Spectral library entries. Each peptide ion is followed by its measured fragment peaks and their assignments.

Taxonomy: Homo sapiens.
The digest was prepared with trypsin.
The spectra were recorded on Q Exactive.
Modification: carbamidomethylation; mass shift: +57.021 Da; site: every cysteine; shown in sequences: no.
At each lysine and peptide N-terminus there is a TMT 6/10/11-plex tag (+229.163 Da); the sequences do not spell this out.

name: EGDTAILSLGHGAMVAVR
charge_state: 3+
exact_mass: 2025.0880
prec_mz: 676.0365
peak_mz: [102.055, 104.053, 110.071, 120.081, 136.075, 145.706, 150.956, 151.130, 154.588, 158.093, 161.307, 167.093, 171.113, 175.119, 176.160, 178.250, 186.153, 188.864, 190.384, 195.087, 230.170, 233.128, 252.109, 262.152, 267.658, 290.504, 312.177, 331.199, 359.215, 361.211, 376.276, 392.740, 458.281, 474.295, 477.323, 489.362, 491.304, 505.273, 515.341, 529.320, 531.262, 547.387, 548.361, 588.358, 605.345, 621.342, 632.309, 643.399, 646.367, 658.415, 659.394, 703.347, 703.397, 714.435, 720.363, 816.433, 840.451, 897.475, 929.513, 998.537, 1016.545, 1097.591, 1193.641, 1196.628]
y: [5, 10, 34, 5, 7, 4, 5, 8, 4, 6, 4, 9, 5, 27, 5, 55, 5, 4, 4, 9, 100, 5, 5, 26, 5, 5, 6, 7, 6, 6, 63, 5, 11, 9, 20, 6, 7, 8, 9, 6, 18, 10, 6, 13, 6, 12, 14, 12, 6, 53, 42, 43, 22, 12, 9, 37, 8, 23, 7, 11, 7, 13, 8, 12]
label: ["imm(E)", "imm(M)", "imm(H)", null, null, null, null, null, null, "y1-NH3", null, null, null, "y1", null, null, null, null, null, null, "intact tag", null, "int. GHG", null, null, null, null, null, "b1", null, null, null, null, null, null, null, null, null, null, null, "b3", null, null, null, null, null, "b4", null, "y6", null, null, "b5", "y7", null, null, "b6", "y8", "y9", "b7", "b8-H2O", "b8", "y11", "y12-NH3", null]
Confidence: almost certain